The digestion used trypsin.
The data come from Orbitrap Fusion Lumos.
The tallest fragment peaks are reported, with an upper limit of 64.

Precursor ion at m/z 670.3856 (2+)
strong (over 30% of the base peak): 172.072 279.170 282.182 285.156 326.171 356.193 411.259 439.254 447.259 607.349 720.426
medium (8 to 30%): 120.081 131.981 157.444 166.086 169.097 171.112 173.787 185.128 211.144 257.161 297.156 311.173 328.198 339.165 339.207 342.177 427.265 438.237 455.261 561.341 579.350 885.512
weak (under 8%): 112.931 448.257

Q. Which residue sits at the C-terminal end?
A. Residue: phenylalanine (F).

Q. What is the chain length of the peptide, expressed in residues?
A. Length: 13 residues.

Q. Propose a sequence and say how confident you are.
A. GNIAVPLDLPALF (near certain)

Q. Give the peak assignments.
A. 120.081 F immonium, 166.086 y1, 169.097 internal PA, 171.112 internal AV, 172.072 b2, 185.128 internal IA, 211.144 internal PL, 257.161 a3, 279.170 y2, 282.182 internal LPA, 285.156 b3, 326.171 internal PLD, 328.198 a4, 339.165 b4-17, 356.193 b4, 427.265 a5, 438.237 b5-17, 439.254 internal PLDL, 447.259 y4, 455.261 b5, 885.512 y8

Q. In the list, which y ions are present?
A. y1, y2, y4 and y8.

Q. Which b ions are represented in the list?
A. b2, b3, b4 and b5.

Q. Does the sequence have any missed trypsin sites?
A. Zero missed sites.

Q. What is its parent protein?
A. Putative long chain fatty acid-CoA ligase VraA (bclA, A0A0D6GTD2), residues 373 to 385 (not unique: other genes encoding it, 13).